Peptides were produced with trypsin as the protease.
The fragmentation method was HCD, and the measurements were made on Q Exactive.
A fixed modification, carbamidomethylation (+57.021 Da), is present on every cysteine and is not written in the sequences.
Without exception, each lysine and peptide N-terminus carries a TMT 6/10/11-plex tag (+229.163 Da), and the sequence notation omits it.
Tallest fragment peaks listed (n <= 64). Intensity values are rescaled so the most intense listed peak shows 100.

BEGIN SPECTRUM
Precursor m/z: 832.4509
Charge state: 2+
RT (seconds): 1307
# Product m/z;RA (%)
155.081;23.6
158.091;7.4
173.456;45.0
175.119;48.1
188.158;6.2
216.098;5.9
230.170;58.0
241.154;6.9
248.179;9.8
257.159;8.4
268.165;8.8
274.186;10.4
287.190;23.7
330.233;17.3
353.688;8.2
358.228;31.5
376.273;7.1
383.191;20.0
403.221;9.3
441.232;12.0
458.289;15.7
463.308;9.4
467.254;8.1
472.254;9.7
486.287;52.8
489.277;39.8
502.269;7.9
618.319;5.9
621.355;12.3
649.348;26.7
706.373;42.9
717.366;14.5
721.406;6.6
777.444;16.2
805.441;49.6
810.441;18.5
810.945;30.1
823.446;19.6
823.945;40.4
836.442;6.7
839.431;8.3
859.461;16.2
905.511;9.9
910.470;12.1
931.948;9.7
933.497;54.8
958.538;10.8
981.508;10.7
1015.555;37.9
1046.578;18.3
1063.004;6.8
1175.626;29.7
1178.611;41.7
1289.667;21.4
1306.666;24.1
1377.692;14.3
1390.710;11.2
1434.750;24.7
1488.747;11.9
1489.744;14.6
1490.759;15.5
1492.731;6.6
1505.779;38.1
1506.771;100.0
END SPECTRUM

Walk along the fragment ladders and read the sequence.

With m/z 832.4509 and charge 2+, the precursor has a neutral mass of 1662.887 Da.

y series, read from the C-terminus, beginning at water plus a proton (19.018):
y1 175.119: +156.101 = R
y2 274.186: +99.067 = V
y4 489.277: +215.091 = a mass that would fit N + T, or Q + S
y5 618.319: +129.042 = E
y7 859.461: +241.142 = a mass that would fit L/I + Q
y8 958.538: +99.077 = V
y9 1015.555: +57.017 = G
y10 1178.611: +163.056 = Y
y11 1306.666: +128.055 = Q
y12 1377.692: +71.026 = A
MH+ exceeds the last y ion by 286.20, corresponding to G with the terminal +229.16

b ladder from the N-terminus, baseline proton = 1.007:
b1 287.190: +286.183 = G with the terminal +229.16
b2 358.228: +71.038 = A
b3 486.287: +128.059 = Q
b4 649.348: +163.061 = Y
b5 706.373: +57.025 = G
b6 805.441: +99.068 = V
b7 933.497: +128.056 = Q
b8 1046.578: +113.081 = L/I
b9 1175.626: +129.048 = E
b10 1289.667: +114.041 = N
b11 1390.710: +101.043 = T
From the final b ion to the whole peptide (MH+ minus water): 255.17 = a mass that would fit R + V

The peptide GAQYGVQLENTVR is the match, with a theoretical mass of 1662.889 Da. These steps cannot tell L from I.

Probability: 99%
Identified fragments:
158.091,y1-NH3+
175.119,y1+
216.098,internal-NT
230.170,cleaved tag
257.159,y2-NH3+
274.186,y2+
287.190,b1+
330.233,a2+
358.228,b2+
458.289,a3+
472.254,y4-NH3+
486.287,b3+
489.277,y4+
618.319,y5+
621.355,a4+
649.348,b4+
706.373,b5+
777.444,a6+
805.441,b6+
823.446,p-H2O++
823.945,p-NH3++
859.461,y7+
933.497,b7+
958.538,y8+
1015.555,y9+
1046.578,b8+
1175.626,b9+
1178.611,y10+
1289.667,b10+
1306.666,y11+
1377.692,y12+
1390.710,b11+